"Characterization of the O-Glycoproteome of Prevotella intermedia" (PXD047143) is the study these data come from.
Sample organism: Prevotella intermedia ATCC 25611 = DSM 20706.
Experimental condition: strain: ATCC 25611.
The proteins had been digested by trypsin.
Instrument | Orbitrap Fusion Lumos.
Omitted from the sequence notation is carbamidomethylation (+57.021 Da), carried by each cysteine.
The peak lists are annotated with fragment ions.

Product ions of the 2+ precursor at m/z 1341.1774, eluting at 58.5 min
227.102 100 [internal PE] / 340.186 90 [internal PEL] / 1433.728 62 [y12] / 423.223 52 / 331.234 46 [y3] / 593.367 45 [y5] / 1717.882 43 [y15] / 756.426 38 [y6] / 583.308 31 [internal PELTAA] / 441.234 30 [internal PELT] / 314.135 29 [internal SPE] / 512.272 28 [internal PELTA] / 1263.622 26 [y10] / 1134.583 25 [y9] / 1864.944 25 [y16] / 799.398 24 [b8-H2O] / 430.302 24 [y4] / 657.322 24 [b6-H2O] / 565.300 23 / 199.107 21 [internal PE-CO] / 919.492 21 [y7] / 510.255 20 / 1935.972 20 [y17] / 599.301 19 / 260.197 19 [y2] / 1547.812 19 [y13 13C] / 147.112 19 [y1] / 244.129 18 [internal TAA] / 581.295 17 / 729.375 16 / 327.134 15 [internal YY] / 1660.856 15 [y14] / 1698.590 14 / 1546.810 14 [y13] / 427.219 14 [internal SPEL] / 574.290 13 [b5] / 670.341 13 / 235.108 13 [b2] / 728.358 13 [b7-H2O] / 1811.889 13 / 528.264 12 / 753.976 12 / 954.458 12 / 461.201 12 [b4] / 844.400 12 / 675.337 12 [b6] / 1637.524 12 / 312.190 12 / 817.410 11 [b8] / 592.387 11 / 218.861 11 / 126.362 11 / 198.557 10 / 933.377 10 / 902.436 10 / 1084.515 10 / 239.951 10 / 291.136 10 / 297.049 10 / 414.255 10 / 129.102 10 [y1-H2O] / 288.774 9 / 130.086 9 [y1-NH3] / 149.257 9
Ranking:
- FSPELTAAFGNLGIESQYYYVAIK (99%)
Mods: none
Error: -0.8 ppm
Intensity explained: 71%
Cleavages seen: 19 of 23
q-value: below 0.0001
Precursor neutral mass: 2680.340 Da